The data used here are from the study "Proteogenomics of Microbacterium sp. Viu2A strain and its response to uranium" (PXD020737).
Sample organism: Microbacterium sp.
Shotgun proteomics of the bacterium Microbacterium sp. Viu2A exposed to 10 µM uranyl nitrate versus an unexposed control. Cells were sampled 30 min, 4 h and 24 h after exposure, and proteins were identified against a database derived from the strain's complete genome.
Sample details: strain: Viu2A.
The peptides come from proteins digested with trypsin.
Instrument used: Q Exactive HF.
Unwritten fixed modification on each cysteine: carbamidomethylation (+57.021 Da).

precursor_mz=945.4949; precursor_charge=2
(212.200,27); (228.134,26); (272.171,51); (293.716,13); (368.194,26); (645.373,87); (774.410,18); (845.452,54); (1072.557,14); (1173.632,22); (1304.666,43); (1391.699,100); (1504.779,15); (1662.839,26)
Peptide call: VQSAISMTQVAEPYIPR
Reliability: 0.99
Formula: C83H136N22O26S
Calculated monoisotopic mass: 1888.9717 Da
Matched intensity: 90%
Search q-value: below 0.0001
Precursor neutral mass: 1888.975 Da
Fragment matches: y12 1391.70, y5 645.37, y7 845.45, y2 272.17, y11 1304.67, y15 1662.84, b2 228.13, b4-18 368.19, y10 1173.63, y6 774.41, y13 1504.78